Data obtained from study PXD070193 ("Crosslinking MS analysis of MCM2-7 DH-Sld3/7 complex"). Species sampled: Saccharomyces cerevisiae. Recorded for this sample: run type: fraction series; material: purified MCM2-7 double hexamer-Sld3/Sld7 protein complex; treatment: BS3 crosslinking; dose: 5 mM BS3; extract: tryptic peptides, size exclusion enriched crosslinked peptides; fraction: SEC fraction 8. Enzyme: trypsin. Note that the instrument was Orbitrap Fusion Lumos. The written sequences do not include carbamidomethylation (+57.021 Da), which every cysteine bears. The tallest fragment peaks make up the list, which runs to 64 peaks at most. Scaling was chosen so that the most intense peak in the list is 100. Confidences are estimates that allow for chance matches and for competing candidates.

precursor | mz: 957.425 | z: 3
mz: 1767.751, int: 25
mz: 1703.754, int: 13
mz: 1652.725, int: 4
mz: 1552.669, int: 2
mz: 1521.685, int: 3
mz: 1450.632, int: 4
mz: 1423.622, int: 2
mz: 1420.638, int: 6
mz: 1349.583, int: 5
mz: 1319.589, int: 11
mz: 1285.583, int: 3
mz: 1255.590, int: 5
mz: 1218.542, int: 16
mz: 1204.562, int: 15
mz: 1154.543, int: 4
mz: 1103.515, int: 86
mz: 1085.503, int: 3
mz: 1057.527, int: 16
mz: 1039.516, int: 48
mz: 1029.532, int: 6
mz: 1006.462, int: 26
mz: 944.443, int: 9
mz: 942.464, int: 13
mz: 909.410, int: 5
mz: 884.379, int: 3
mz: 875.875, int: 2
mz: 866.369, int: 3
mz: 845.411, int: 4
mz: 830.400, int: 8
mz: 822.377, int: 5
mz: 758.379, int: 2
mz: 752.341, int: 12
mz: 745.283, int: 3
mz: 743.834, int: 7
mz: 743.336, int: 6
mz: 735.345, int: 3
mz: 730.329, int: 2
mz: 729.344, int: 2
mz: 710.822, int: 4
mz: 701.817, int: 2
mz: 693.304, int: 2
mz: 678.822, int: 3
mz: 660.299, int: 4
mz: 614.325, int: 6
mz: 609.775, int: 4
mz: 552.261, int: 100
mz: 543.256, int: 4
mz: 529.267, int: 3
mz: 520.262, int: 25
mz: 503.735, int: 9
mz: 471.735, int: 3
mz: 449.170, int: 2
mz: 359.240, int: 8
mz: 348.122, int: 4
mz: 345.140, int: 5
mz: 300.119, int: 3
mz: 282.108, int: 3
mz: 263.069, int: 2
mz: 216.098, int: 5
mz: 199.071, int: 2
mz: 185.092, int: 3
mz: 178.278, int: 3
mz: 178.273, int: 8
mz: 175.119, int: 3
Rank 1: TNEIRSENLM(ox)DTTMDPPSSM(ox)NDALR (0.99)
Formula: C113H188N34O47S3
Backbone bonds with an ion: 18 of 24
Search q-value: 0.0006
Neutral mass: 2869.253 Da
Stretches of unproven order: T1-N2, I4-R5, S6-E7, M20-D22, A23-L24
Labelled peaks:
175.119 → y1
359.240 → y3
735.345 → y6
822.377 → y7
909.410 → y8
1006.462 → y9
503.735 → y9²⁺
1103.515 → y10
552.261 → y10²⁺
1218.542 → y11
609.775 → y11²⁺
1349.583 → y12
1450.632 → y13
216.098 → b2
345.140 → b3
614.325 → b5
830.400 → b7
944.443 → b8
1057.527 → b9
529.267 → b9²⁺
1204.562 → b10
1319.589 → b11
660.299 → b11²⁺
1420.638 → b12
710.822 → b12²⁺
1521.685 → b13
1652.725 → b14
1767.751 → b15
884.379 → b15²⁺
758.379 → y7-CH4SO
845.411 → y8-CH4SO
942.464 → y9-CH4SO
471.735 → y9-CH4SO²⁺
1085.503 → y10-H2O
543.256 → y10-H2O²⁺
1154.543 → y11-CH4SO
1285.583 → y12-CH4SO
199.071 → b2-NH3
1039.516 → b9-H2O
520.262 → b9-H2O²⁺
1255.590 → b11-CH4SO
701.817 → b12-H2O²⁺
752.341 → b13-H2O²⁺
1703.754 → b15-CH4SO
875.875 → b15-NH3²⁺
1029.532 → a9
185.092 → internal PS
263.069 → internal M(ox)D
348.122 → internal TMD
449.170 → internal DTTM